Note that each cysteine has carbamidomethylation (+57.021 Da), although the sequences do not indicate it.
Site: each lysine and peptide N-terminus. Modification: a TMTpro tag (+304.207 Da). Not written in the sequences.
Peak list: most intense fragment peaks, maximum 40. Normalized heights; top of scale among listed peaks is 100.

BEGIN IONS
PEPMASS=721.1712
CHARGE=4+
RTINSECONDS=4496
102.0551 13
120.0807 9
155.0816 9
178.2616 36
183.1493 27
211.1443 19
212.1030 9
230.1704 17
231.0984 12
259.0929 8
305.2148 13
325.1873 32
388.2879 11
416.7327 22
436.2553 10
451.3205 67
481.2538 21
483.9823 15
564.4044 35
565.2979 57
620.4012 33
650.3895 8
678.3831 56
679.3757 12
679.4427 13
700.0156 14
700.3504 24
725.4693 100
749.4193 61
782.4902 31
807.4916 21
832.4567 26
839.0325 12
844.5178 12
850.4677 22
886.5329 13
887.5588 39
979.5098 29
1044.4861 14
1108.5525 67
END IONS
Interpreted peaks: 451.32 is y1 | 564.40 is y2 | 807.49 is y4 | 620.40 is y5^2 | 725.47 is y7^2 | 483.98 is y7^3 | 782.49 is y8^2 | 839.03 is y9^2 | 887.56 is y10^2 | 436.26 is b1 | 565.30 is b2 | 678.38 is b3 | 749.42 is b4 | 850.47 is b5 | 979.51 is b6 | 1108.55 is b7 | 832.46 is b5-18 | 650.39 is a3 | 183.15 is internal PL-28 | 211.14 is internal PL | 212.10 is internal NP | 231.10 is internal TE | 259.09 is internal EE | 325.19 is internal PLN | 886.53 is internal PIKQD | 102.06 is immonium E | 305.21 is cleaved tag
Potential peptides:
1) MEIATEEPLNPIKQDIK, 99%
Monoisotopic mass: 2880.6452 Da
Share of listed intensity explained: 80%
Bond coverage: 14 of 16
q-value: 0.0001
From protein: Inorganic pyrophosphatase 2, mitochondrial (Ppa2, Q91VM9)
Location: 101-117

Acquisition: Sample species: Mus musculus. The sample: material: heart. Protease for the digest: trypsin. Tandem mass spectra were obtained on Orbitrap Fusion Lumos by means of HCD fragmentation.